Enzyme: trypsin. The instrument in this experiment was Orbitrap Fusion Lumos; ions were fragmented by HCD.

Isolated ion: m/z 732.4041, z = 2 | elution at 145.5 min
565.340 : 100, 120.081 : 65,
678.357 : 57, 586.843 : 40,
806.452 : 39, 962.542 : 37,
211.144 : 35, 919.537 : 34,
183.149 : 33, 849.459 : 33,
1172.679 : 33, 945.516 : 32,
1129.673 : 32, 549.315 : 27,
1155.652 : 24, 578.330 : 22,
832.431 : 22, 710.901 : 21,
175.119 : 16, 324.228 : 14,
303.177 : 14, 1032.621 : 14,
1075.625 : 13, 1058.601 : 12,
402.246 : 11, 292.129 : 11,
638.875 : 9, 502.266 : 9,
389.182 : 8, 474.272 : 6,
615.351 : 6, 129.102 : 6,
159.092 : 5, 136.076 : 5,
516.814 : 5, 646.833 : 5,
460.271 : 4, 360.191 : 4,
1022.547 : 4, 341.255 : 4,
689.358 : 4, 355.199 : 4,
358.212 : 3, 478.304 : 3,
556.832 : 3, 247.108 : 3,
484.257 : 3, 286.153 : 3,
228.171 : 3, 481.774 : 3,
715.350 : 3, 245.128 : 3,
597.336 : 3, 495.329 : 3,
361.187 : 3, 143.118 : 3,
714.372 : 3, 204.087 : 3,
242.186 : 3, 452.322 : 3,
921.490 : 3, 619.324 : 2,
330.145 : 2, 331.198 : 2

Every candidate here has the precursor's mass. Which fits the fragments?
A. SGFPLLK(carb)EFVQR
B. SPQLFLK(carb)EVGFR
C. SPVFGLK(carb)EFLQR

Answer: A
Matched ions (b and y): 15 for A, 1 for B and 2 for C.

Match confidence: 0.90
Fragment annotation: 120.081 = imm. F, 678.357 = y5, 586.843 = y9^2, 962.542 = y7, 211.144 = int(PL), 183.149 = int(PL-CO), 849.459 = y6, 1172.679 = y9, 945.516 = y7-NH3, 549.315 = y4, 1155.652 = y9-NH3, 578.330 = y9-NH3^2, 832.431 = y6-NH3, 175.119 = y1, 324.228 = int(PLL), 303.177 = y2, 1075.625 = y8, 1058.601 = y8-NH3, 402.246 = y3, 292.129 = b3, 502.266 = b5, 389.182 = b4, 474.272 = a5, 615.351 = b6, 358.212 = int(FPL), 484.257 = b5-H2O, 286.153 = y2-NH3, 481.774 = y7^2, 245.128 = int(FP), 597.336 = b6-H2O, 495.329 = int(PLLK(carb)), 361.187 = a4